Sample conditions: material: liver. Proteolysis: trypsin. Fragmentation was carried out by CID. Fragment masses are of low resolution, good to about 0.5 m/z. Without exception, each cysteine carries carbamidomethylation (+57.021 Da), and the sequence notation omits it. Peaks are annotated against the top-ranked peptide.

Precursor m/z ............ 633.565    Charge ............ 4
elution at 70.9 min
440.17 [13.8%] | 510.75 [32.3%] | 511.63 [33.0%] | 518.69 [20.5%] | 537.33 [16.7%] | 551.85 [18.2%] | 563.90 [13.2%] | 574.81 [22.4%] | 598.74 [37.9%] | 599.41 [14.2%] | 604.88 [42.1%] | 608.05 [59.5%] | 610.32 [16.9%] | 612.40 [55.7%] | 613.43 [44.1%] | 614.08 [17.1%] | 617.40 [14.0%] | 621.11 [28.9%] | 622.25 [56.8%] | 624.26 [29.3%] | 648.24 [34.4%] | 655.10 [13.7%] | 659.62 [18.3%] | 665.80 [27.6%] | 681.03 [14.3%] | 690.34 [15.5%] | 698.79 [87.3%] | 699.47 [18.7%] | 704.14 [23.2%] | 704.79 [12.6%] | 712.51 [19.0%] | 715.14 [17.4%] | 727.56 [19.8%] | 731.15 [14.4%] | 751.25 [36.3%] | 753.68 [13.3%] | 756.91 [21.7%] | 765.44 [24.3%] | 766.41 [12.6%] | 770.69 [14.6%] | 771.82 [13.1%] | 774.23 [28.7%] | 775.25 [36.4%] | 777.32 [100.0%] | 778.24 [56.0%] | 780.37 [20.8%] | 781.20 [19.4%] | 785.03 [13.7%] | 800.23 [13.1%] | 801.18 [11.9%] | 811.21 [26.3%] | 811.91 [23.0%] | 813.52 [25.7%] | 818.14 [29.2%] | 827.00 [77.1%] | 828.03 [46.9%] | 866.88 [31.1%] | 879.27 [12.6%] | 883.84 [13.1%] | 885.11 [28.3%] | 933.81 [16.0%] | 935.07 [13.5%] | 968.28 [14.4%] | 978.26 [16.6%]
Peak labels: none made
Hits: unidentified
Measured neutral mass: 2530.231 Da